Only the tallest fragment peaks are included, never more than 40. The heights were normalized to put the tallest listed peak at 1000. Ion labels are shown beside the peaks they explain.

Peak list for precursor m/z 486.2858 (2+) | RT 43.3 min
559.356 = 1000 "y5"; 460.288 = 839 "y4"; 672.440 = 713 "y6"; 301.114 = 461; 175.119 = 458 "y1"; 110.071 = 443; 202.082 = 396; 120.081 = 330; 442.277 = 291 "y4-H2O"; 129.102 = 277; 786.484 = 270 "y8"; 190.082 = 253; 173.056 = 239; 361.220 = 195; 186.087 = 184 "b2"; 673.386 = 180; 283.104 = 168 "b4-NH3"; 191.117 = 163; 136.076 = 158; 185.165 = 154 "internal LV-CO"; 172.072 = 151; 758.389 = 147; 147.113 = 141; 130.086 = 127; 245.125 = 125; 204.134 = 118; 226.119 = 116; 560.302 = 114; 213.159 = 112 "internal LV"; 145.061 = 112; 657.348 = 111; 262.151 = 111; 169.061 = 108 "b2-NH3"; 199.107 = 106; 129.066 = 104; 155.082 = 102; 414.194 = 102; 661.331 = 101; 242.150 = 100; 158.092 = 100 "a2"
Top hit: GQGGLVLTAR
Assignment confidence: 99%
Formula: C41H74N14O13
Monoisotopic mass: 970.5560 Da
Error: +1.1 ppm
Bond coverage: 5 of 9
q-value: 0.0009
Protein: Transcriptional regulator, LysR-family (Rmet_0138, Q1LS52)

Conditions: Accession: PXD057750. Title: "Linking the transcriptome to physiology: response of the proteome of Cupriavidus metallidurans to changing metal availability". Material from Cupriavidus metallidurans CH34 was analysed. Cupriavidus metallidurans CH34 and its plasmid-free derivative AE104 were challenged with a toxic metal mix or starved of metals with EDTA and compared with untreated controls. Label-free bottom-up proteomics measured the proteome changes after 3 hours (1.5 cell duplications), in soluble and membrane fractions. Sample conditions: medium: Tris-buffered mineral salt medium with sodium gluconate. Digestion: trypsin. Instrument: Orbitrap Exploris 480, HCD.